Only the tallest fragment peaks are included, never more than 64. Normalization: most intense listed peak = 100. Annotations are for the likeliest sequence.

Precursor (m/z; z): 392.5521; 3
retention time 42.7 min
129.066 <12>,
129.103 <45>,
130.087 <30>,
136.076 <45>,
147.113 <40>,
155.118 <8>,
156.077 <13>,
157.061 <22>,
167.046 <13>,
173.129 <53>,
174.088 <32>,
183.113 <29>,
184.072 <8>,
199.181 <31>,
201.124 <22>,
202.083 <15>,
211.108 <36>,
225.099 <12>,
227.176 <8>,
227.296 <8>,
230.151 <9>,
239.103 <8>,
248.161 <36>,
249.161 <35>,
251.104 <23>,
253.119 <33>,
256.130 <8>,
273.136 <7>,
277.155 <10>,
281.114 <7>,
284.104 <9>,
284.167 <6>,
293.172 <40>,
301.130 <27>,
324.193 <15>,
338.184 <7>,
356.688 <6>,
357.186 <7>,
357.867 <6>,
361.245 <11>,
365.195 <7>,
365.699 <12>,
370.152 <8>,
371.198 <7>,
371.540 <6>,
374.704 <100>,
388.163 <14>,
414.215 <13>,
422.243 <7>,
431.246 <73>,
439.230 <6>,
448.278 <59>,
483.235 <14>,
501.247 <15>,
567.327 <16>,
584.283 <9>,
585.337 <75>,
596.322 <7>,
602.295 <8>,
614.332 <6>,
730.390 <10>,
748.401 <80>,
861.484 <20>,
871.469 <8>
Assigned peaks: 147.11 [y1 +K], 248.16 [y2 +T], 361.25 [y3 +I], 448.28 [y4 +S], 585.34 [y5 +H], 293.17 [y5 2+], 748.40 [y6 +Y], 374.70 [y6 2+], 861.48 [y7 +I], 431.25 [y7 2+], 202.08 [b2 +NS], 129.10 [y1-H2O], 130.09 [y1-NH3], 230.15 [y2-H2O], 567.33 [y5-H2O], 284.17 [y5-H2O 2+], 730.39 [y6-H2O], 365.70 [y6-H2O 2+], 422.24 [y7-H2O 2+], 184.07 [b2-H2O], 174.09 [a2], 173.13 [int. SL-CO], 183.11 [int. SL-H2O], 199.18 [int. LI-CO], 201.12 [int. SL], 225.10 [int. HS], 227.18 [int. LI], 249.16 [int. IY-CO], 273.14 [int. YH-CO], 277.16 [int. IY], 301.13 [int. YH], 338.18 [int. HSI], 370.15 [int. YHS-H2O], 388.16 [int. YHS], 414.22 [int. IYH], 439.23 [int. HSIT], 501.25 [int. IYHS], 136.08 [Y immonium]
Peptide call: NSLIYHSITK
Probability: 99%
Monoisotopic mass: 1174.6346 Da
Matched intensity: 78%
Observed mass: 1174.634 Da
Order taken from the database: N1-S2

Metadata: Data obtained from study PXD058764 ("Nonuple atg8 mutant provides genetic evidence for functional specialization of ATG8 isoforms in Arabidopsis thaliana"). Organism: Arabidopsis thaliana. Experimental condition: strain: Col-0; material: seedlings, 7-day-old; extract: streptavidin pull-down of biotinylated proteins, on-bead trypsin digest. Digestion enzyme: trypsin. Fragment spectra were generated by HCD and measured on Orbitrap Exploris 480.